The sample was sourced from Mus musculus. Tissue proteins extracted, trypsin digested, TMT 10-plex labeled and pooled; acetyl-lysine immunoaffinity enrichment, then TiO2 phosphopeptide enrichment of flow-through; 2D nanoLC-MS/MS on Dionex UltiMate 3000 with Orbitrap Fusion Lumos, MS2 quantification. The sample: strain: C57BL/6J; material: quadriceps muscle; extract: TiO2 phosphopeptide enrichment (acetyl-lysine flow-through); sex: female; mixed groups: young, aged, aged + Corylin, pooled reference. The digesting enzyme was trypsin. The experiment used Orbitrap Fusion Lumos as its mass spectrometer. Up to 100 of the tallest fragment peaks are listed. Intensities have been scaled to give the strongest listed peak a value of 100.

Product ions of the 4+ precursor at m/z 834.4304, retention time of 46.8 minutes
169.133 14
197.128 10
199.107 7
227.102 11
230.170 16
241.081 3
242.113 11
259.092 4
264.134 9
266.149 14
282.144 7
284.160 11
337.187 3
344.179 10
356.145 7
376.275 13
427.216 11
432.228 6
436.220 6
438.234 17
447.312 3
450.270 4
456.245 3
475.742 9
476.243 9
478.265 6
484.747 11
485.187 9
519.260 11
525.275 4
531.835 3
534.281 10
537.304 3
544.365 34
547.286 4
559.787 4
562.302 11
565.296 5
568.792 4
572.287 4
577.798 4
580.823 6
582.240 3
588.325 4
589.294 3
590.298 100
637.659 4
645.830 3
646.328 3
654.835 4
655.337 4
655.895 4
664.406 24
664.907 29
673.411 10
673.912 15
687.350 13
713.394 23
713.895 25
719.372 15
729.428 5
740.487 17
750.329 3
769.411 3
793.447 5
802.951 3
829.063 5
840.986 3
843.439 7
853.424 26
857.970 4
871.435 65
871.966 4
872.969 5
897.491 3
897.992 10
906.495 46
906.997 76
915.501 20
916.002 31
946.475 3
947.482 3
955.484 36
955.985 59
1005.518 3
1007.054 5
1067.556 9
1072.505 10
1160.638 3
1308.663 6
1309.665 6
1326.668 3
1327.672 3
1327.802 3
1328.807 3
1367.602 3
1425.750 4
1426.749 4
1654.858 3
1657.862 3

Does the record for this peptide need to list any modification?
Yes, the peptide bears a TMT 6/10/11-plex tag on the N-terminus, phosphorylation on S23 and a TMT 6/10/11-plex tag on K28.

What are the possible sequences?
[TMT6plex]-SDSAPPSPVSATVPEEEPPAPRS[Phospho]PVPAK[TMT6plex] (99%)

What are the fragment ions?
590.30 = b4+, 907.00 = y15-H3PO4++ isotope, 871.44 = b7+, 955.99 = y15++ isotope, 906.50 = y15-H3PO4++, 955.48 = y15++, 544.37 = y3+, 664.91 = y11-H3PO4++ isotope, 853.42 = b7-H2O+, 713.90 = y11++ isotope, 664.41 = y11-H3PO4++, 713.39 = y11++, 740.49 = y5+, 230.17 = whole tag, 266.15 = internal-APP, 169.13 = internal-PV-CO, 376.28 = y1+, 687.35 = b5+, 227.10 = internal-PE, 427.22 = internal-TVPE, 519.26 = b3+, 284.16 = internal-SPV, 562.30 = a4+, 197.13 = internal-PV, 264.13 = internal-PPS-H2O, 485.19 = internal-PEEE, 1067.56 = b9+, 199.11 = internal-PE-CO, 282.14 = internal-PPS, 843.44 = a7+, 356.15 = internal-PEE, 478.27 = internal-PPSPV, 1309.67 = b12-H2O+ isotope, 580.82 = y8++, 1308.66 = b12-H2O+, 432.23 = b2+, 565.30 = internal-PPSPVS, 793.45 = y13-H3PO4++, 259.09 = internal-EE, 1426.75 = b13+ isotope, 857.97 = y14-H3PO4++, 572.29 = b4-H2O+, 1425.75 = b13+, 946.48 = y15-H2O++, 1328.81 = y11-H3PO4+ isotope, 241.08 = internal-EE-H2O, 1327.80 = y11-H3PO4+, 582.24 = internal-PEEEP, 456.25 = internal-PVSAT, 447.31 = y2+, 531.84 = y8-H3PO4++, 1327.67 = b12+ isotope, 1160.64 = y8+, 1326.67 = b12+

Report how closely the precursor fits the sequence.
The mass error is +0.8 ppm, as the calculated m/z is 834.4298.

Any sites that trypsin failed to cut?
1 missed: after R22.